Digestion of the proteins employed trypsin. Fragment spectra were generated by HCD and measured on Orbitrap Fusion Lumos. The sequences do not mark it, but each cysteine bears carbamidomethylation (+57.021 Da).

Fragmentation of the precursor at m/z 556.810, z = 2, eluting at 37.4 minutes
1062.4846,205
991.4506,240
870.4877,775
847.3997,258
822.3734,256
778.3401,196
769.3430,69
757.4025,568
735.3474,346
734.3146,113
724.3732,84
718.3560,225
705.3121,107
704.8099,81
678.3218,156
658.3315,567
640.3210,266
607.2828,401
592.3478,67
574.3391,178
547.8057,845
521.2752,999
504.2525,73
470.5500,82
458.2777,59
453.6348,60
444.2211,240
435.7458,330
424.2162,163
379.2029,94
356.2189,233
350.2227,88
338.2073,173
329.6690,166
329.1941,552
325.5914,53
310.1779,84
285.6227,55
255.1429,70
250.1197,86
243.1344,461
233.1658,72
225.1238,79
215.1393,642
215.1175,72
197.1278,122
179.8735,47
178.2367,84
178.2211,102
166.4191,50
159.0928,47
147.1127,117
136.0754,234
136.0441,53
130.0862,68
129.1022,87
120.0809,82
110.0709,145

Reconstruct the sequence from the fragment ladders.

In neutral form, the 2+ precursor at m/z 556.810 has a mass of 1111.605 Da.

Reading the y ions from the C-terminus, with water plus a proton (19.018) as the start:
y1 147.1127: +128.0949 = K
y2 310.1779: +163.0652 = Y
y3 424.2162: +114.0383 = N
y4 521.2752: +97.0590 = P
y5 658.3315: +137.0563 = H
y6 757.4025: +99.0710 = V
y7 870.4877: +113.0852 = L/I
Taking the last y ion from MH+ leaves 242.13 = a gap (could be E + L/I, or K + N, in either order)

b fragments, read from the N-terminus, starting with one proton (1.007):
b2 243.1344: +242.1271 = a gap (could be E + L/I, or K + N, in either order)
b3 356.2189: +113.0845 = L/I
b5 592.3478: +236.1289 = a gap (could be H + V, in either order)

The steps fix {242.1271}LVHPNYK, where a mass stands for residues that they leave open. L stands for leucine or isoleucine, which have the same mass.

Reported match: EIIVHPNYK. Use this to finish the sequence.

- EI: calculated 242.127, observed 242.1271
The peptide's calculated mass is 1111.603 Da.

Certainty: high, 99%
What each peak is: 147.1127: y1, 310.1779: y2, 424.2162: y3, 521.2752: y4, 658.3315: y5, 329.6690: y5 2+, 757.4025: y6, 379.2029: y6 2+, 870.4877: y7, 435.7458: y7 2+, 243.1344: b2, 356.2189: b3, 592.3478: b5, 129.1022: y1-H2O, 130.0862: y1-NH3, 504.2525: y4-NH3, 225.1238: b2-H2O, 338.2073: b3-H2O, 574.3391: b5-H2O, 215.1393: a2, 547.8057: p-H2O 2+, 110.0709: Imm-H, 136.0754: Imm-Y
Likely also present: IFRDGEESGAYDGPR/3 at m/z 556.93, with 329.1941: y3, 444.2211: y4, 607.2828: y5, 678.3218: y6, 718.3560: b6, 735.3474: y7, 822.3734: y8, 847.3997: b7, 991.4506: b9, 1062.4846: b10